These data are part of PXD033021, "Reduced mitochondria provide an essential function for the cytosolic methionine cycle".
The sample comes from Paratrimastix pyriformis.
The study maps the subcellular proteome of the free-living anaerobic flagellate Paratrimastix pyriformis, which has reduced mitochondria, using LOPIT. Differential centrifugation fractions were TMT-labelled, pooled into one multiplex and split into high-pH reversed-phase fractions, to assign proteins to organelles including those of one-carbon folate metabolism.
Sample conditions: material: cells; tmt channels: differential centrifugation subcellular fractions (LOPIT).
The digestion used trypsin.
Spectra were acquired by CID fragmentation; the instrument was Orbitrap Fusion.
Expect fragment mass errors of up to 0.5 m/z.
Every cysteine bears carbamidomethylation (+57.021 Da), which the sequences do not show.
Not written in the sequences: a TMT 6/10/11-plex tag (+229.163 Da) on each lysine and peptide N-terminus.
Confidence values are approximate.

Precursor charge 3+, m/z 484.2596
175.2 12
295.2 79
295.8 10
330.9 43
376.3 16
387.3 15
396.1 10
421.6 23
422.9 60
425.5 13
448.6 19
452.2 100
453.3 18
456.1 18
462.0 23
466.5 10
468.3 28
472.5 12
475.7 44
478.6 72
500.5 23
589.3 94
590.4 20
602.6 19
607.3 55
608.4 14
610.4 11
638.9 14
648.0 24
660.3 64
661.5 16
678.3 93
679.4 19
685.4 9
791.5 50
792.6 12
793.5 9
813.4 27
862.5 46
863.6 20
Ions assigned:
- y1 +R, 175.2
- y3 +YN, 452.2
- y4 +H, 589.3
- y4++, 295.2
- y5 +A, 660.3
- y5++, 330.9
- y7++ +AL, 422.9
- b3 +FTE, 607.3
- b4 +A, 678.3
- b5 +L, 791.5
- b5++, 396.1
- b6 +A, 862.5
- b7++ +H, 500.5
- b9++ +YN, 638.9
- y6++ or b5-H2O++, 387.3
- precursor-H2O+++, 478.6
- y3 13C, 453.3
- y4 13C, 590.4
- b3 13C, 608.4
- y5 13C, 661.5
- b4 13C, 679.4
- b5 13C, 792.6
- b6 13C, 863.6
Top candidate: FTEALAHYNR
Chance of being right: 0.99
Chemical formula: C63[13C]4H100N17[15N]O18
Monoisotopic mass: 1449.7568 Da
Precursor error: +0.2 ppm
Matched intensity: 75%
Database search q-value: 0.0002
Species: Paratrimastix pyriformis
Residues whose order the peaks leave open: F1-E3, Y8-N9